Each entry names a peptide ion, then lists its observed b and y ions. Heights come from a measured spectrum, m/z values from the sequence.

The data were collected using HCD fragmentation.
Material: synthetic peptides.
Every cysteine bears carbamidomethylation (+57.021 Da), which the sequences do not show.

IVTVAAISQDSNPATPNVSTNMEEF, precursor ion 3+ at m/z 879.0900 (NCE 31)
[1468.764,26] b15
[1436.636,17] y13
[1268.546,6] y11
[1199.627,31] b12
[1167.499,264] y10
[1085.584,57] b11
[998.552,71] b10
[883.525,13] b9
[857.335,73] y7
[770.303,49] y6
[755.466,33] b8
[669.255,25] y5
[668.434,363] b7
[555.350,670] b6
[555.212,69] y4
[484.313,132] b5
[424.171,69] y3
[413.276,136] b4
[314.207,317] b3
[295.129,220] y2
[213.160,444] b2
[166.086,1000] y1

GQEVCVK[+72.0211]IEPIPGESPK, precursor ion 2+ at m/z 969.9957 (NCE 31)
[1365.762,143] y12
[1325.677,16] b11
[1266.694,241] y11
[1212.593,74] b10
[1115.540,549] b9
[1066.578,392] y10
[953.494,404] y9
[896.943,9] b16^2+
[824.451,688] y8
[812.934,25] y14^2+
[727.398,22] y7
[711.869,14] b12^2+
[673.297,52] b6
[614.314,1000] y6
[606.800,39] b10^2+
[574.229,15] b5
[517.262,25] y5
[493.752,245] b8^2+
[414.198,174] b4
[331.198,118] y3
[315.130,506] b3
[244.166,231] y2
[186.087,513] b2
[147.113,303] y1

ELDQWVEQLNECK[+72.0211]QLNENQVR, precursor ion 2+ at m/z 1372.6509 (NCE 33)
[1000.517,767] y8
[872.458,727] y7
[771.367,396] b6
[759.374,901] y6
[672.299,294] b5
[645.331,289] y5
[516.289,687] y4
[486.219,556] b4
[274.187,928] y2
[175.119,1000] y1